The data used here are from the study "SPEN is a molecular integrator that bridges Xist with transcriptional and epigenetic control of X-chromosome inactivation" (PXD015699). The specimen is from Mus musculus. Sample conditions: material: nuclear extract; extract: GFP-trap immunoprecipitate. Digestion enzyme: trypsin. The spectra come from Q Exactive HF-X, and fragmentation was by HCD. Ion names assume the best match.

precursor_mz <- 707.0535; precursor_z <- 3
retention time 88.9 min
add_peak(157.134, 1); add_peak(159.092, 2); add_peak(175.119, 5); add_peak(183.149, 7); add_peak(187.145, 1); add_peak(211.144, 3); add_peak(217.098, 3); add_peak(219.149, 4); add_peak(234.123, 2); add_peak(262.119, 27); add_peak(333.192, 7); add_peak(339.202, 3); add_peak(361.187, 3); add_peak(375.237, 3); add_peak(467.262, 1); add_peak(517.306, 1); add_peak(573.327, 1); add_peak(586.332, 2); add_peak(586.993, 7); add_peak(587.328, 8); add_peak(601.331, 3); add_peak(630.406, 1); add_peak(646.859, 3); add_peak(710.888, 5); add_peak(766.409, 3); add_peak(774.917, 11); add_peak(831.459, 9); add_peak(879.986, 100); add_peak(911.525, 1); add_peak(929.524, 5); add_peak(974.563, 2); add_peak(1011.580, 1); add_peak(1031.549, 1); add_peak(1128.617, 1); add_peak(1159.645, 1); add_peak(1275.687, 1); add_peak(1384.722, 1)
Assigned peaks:
  175.12 y1
  375.24 y3
  601.33 y5
  573.33 y9++
  646.86 y10++
  710.89 y11++
  774.92 y12++
  831.46 y13++
  879.99 y14++
  929.52 y15++
  262.12 b3
  361.19 b4
  1128.62 y9-NH3
  1275.69 y10-NH3
  766.41 y12-NH3++
  234.12 a3
  333.19 a4
  183.15 int PL-CO
  211.14 int PL
  339.20 int PLQ
  467.26 int PLQQ
Top candidate: GGFVPLQQFLQRFPEISR - very high, 99%
Modified residues: none | Chemical formula: C99H151N27O25 | Intensity explained: 84% | Cleavages seen: 10 of 17 | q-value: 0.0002 | From protein: Vertnin (Vrtn, Q3SYK4) | Residues: 327-344